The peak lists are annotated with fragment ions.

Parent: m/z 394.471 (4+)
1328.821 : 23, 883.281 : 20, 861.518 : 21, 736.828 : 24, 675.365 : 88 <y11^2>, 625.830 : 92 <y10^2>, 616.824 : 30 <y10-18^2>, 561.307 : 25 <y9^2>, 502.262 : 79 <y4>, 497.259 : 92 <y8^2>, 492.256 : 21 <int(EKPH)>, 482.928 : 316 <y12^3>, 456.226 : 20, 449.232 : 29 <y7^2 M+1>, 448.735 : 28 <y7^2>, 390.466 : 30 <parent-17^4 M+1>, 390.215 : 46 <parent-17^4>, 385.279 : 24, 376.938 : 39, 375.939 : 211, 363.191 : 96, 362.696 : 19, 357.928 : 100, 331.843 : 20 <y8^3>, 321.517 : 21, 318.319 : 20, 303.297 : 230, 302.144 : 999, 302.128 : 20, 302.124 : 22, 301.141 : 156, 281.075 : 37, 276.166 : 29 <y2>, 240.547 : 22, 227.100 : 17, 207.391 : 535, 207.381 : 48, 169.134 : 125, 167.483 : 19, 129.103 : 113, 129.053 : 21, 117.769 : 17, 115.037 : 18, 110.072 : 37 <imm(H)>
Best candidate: KPVEKPHEKPETR 0.99
Elemental formula: C69H115N21O21
Matched intensity: 24%
Source protein: La-related protein 4 (Larp4, Q8BWW4)
Position in protein: 654-666
Organism: Mus musculus
Precursor neutral mass: 1573.855 Da
Order not shown by the fragments: H7-K9, P10-E11, T12-R13

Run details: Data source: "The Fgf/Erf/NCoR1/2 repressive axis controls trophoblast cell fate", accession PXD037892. The sample under study is from Mus musculus. Sample conditions: strain: TSGFP trophoblast stem cell line; material: trophoblast stem cells; genotype: Tbl1x-3xFlag overexpression; treatment: PD0325901; dose: 3 µM; extract: anti-FLAG co-immunoprecipitation of nuclear extract, on-bead digest; method: Q Exactive HF. Protein digestion was performed with trypsin. Fragmentation mode: HCD.